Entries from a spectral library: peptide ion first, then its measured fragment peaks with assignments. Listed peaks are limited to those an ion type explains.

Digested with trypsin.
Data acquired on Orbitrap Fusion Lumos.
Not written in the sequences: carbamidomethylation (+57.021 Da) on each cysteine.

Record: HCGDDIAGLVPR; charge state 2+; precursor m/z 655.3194
110.071 (0.92) "H immonium"
133.042 (0.04) "C(cam) immonium"
143.117 (0.03) "internal GL-CO"
171.112 (0.03) "internal GL"
175.119 (0.06) "y1"
255.144 (0.12) "y2-NH3"
270.103 (0.08) "a2"
272.171 (0.17) "y2"
298.096 (0.48) "b2"
300.155 (0.02) "internal DIA"
333.086 (0.03) "internal CGD"
337.105 (0.02) "b3-H2O"
355.118 (0.02) "b3"
371.238 (0.06) "y3"
448.113 (0.07) "internal CGDD"
470.143 (0.04) "b4"
541.346 (0.10) "y5"
585.173 (0.10) "b5"
612.382 (0.23) "y6"
698.252 (0.03) "b6"
725.465 (0.33) "y7"
769.294 (0.02) "b7"
826.313 (0.04) "b8"
840.490 (0.22) "y8"
939.398 (0.08) "b9"
955.510 (0.10) "y9"
1012.537 (0.96) "y10"
1038.460 (0.05) "b10"
1172.568 (1.00) "y11"
1309.625 (0.99) "precursor"
Confidence in the match: 99%

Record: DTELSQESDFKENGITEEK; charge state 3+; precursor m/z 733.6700
102.055 (0.23) "E immonium"
120.081 (0.07) "F immonium"
129.102 (0.26) "y1-H2O"
130.086 (0.08) "y1-NH3"
147.112 (0.16) "y1"
189.086 (0.47) "a2"
197.128 (0.07) "internal IT-H2O"
199.071 (0.66) "b2-H2O"
213.086 (0.09) "internal TE-H2O"
215.138 (0.11) "internal IT"
216.097 (0.27) "internal SQ"
217.081 (0.27) "b2"
231.098 (0.13) "internal TE"
258.144 (0.21) "y2-H2O"
276.154 (0.25) "y2"
328.113 (0.80) "b3-H2O"
345.140 (0.11) "internal SQE"
346.123 (0.35) "b3"
387.187 (0.08) "y3-H2O"
441.197 (0.07) "b4-H2O"
459.207 (0.06) "b4"
506.244 (0.34) "y4"
676.350 (0.15) "y6"
790.388 (0.24) "y7"
919.434 (0.40) "y8"
1047.533 (0.19) "y9"
1194.593 (0.39) "y10"
1309.615 (0.10) "y11"
1396.651 (0.21) "y12"
1507.678 (0.12) "y13-H2O"
1525.692 (0.22) "y13"
1636.738 (0.35) "y14-NH3"
1653.745 (0.14) "y14"
1740.786 (1.00) "y15"
1853.870 (0.37) "y16"
Confidence in the match: 99%